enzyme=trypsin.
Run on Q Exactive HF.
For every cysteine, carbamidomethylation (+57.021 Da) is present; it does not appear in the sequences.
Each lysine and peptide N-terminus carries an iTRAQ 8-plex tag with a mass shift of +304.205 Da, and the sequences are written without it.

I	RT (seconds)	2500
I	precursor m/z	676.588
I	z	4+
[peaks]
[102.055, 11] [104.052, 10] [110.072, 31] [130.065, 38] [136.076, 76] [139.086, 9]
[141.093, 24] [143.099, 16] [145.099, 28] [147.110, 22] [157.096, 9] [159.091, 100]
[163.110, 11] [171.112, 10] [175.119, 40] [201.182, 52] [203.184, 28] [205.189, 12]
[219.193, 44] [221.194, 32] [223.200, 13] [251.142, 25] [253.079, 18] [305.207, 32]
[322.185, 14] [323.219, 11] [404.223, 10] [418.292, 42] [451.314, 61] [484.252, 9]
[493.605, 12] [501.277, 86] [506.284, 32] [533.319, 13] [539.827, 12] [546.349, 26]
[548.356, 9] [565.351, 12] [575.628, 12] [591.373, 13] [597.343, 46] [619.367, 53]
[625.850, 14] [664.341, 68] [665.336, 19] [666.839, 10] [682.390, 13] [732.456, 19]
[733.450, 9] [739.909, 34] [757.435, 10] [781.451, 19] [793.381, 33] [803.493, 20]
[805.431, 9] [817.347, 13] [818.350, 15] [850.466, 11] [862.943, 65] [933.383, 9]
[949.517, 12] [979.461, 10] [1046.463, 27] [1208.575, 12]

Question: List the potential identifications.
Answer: KHGFDGLDMDWEYPTQR
Confidence: high
Runners-up: n/a

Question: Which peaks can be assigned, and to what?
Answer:
m/z 175.119: y1
m/z 404.223: y3
m/z 501.277: y4
m/z 251.142: y4++
m/z 664.341: y5
m/z 793.381: y6
m/z 979.461: y7
m/z 539.827: b4++
m/z 597.343: b5++
m/z 625.850: b6++
m/z 682.390: b7++
m/z 739.909: b8++
m/z 493.605: b8+++
m/z 805.431: b9++
m/z 862.943: b10++
m/z 575.628: b10+++
m/z 484.252: y4-NH3
m/z 171.112: int(GL)
m/z 102.055: imm. E
m/z 104.052: imm. M
m/z 110.072: imm. H
m/z 136.076: imm. Y
m/z 159.091: imm. W